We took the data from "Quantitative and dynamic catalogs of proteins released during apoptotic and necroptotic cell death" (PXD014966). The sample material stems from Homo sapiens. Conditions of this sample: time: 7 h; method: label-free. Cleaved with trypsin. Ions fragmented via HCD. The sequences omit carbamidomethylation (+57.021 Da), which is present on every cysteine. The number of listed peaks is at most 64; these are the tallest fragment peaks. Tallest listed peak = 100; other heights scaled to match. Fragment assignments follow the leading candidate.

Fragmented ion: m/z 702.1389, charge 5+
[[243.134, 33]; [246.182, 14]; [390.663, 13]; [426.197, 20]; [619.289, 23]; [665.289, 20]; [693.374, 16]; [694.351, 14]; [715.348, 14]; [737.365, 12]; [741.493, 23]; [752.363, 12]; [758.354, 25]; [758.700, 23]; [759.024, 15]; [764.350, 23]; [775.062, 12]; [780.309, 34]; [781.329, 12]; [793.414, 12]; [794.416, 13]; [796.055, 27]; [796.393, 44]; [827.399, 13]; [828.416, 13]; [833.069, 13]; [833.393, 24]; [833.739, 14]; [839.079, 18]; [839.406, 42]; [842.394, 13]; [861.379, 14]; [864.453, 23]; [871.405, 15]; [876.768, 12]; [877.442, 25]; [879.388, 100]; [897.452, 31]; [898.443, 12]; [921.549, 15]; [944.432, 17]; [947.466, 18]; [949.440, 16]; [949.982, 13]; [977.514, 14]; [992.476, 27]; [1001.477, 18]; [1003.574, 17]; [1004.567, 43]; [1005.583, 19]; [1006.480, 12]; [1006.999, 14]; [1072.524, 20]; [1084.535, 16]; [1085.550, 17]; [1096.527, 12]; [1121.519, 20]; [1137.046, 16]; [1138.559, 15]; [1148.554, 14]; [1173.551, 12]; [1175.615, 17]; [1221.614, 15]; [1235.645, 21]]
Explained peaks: 246.182 -> y2, 741.493 -> y7, 828.416 -> y14++, 1006.999 -> y17++, 1072.524 -> y18++, 715.348 -> y18+++, 1137.046 -> y19++, 758.354 -> y19+++, 796.055 -> y20+++, 839.079 -> y21+++, 876.768 -> y22+++, 665.289 -> b6, 780.309 -> b7, 390.663 -> b7++, 879.388 -> b8, 992.476 -> b9, 1121.519 -> b10, 861.379 -> b8-H2O, 796.393 -> y20+++ 13C, 839.406 -> y21+++ 13C
Possible peptides: {"DPTVHDDVLELEMDELNRHECM[Oxidation]APLTALVK": "90%"}
PTMs: oxidation on M22 | Elemental formula: C148H240N40O52S3 | Error: +1.5 ppm | From protein: DNA-dependent protein kinase catalytic subunit (PRKDC, P78527) | Residues: 2073-2102 | Observed mass: 3505.658 Da | Order taken from the database: D1-D6, D14-L16, N17-A23, P24-L28, V29-K30